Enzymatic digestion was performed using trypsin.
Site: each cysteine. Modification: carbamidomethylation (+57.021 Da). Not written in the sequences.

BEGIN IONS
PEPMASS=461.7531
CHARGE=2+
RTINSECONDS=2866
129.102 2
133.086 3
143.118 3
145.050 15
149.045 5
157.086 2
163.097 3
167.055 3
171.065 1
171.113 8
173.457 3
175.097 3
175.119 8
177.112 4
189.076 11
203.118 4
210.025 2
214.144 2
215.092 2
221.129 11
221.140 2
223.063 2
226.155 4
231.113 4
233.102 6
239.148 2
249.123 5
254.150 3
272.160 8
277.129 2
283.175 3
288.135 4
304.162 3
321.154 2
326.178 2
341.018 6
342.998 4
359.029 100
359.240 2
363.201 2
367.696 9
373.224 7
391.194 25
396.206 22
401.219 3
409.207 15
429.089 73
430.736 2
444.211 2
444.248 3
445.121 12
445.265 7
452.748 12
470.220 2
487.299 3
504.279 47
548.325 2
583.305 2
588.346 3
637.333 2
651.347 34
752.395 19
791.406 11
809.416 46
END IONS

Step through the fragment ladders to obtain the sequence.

The precursor, m/z 461.7531 with charge state 2+, has neutral mass 921.492 Da.

y series read C-terminus first; origin at water plus a proton (19.018):
y1 175.119: +156.101 = R
y2 304.162: +129.043 = E
y3 391.194: +87.032 = S
y4 504.279: +113.085 = L/I
y5 651.347: +147.068 = F
y6 752.395: +101.048 = T
y7 809.416: +57.021 = G
MH+ minus the last y ion: 113.08 = L/I

b ladder as read from the N-terminus, with a proton (1.007) as the base:
b2 171.113: +170.106 = a gap (could be A + V, or G + L/I, in either order)
b3 272.160: +101.047 = T

The peptide matched here is LGTFLSER; its mass is calculated as 921.492 Da. The mass differences alone cannot distinguish L from I.

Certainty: 99%
Peak annotations: 175.119 (y1) | 304.162 (y2) | 391.194 (y3) | 504.279 (y4) | 651.347 (y5) | 326.178 (y5++) | 752.395 (y6) | 809.416 (y7) | 171.113 (b2) | 272.160 (b3) | 367.696 (y6-H2O++) | 791.406 (y7-H2O) | 396.206 (y7-H2O++) | 254.150 (b3-H2O) | 401.219 (b4-H2O) | 143.118 (a2) | 452.748 (prec-H2O++) | 221.129 (internal TF-CO) | 231.113 (internal TF-H2O) | 249.123 (internal TF)